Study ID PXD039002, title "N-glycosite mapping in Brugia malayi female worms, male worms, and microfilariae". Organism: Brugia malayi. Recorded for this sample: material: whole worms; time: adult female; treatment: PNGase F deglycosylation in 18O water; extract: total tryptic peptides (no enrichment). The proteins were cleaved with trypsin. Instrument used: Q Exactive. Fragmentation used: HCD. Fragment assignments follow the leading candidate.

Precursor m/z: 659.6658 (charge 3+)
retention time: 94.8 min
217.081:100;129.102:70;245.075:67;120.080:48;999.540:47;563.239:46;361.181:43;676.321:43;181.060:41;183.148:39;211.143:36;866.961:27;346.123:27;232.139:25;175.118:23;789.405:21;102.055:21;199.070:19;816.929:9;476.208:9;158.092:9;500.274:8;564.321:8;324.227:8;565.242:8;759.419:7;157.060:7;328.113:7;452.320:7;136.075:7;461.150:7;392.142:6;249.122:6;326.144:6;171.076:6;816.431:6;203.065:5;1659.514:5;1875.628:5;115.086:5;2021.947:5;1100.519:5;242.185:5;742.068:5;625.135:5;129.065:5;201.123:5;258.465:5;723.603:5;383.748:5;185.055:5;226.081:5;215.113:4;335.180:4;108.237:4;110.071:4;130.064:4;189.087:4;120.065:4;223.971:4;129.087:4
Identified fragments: 175.118 is y1+, 232.139 is y2+, 361.181 is y3+, 476.208 is y4+, 563.239 is y5+, 676.321 is y6+, 789.405 is y7+, 999.540 is y9+, 500.274 is y9++, 564.321 is y10++, 816.431 is y14++, 866.961 is y15++, 245.075 is b2+, 346.123 is b3+, 461.150 is b4+, 158.092 is y1-NH3+, 215.113 is y2-NH3+, 328.113 is b3-H2O+, 217.081 is a2+, 183.148 is int(PI-CO), 185.055 is int(SD-H2O), 201.123 is int(LS), 203.065 is int(SD), 211.143 is int(PI), 242.185 is int(LK), 324.227 is int(PII), 392.142 is int(DEF), 452.320 is int(LKPI), 102.055 is immonium E, 120.080 is immonium F, 816.929 is y14++ isotope
First choice: DETDEFLKPIILSDEGR
Estimated confidence: 0.99
Also possible: n/a
Modifications: none
Formula: C86H137N21O32
Calculated mass: 1975.9739 Da
Error: +0.9 ppm
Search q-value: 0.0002
Measured neutral mass: 1975.976 Da
Order not fixed by the main ion series: D1-E2, E5-L7, P9-I10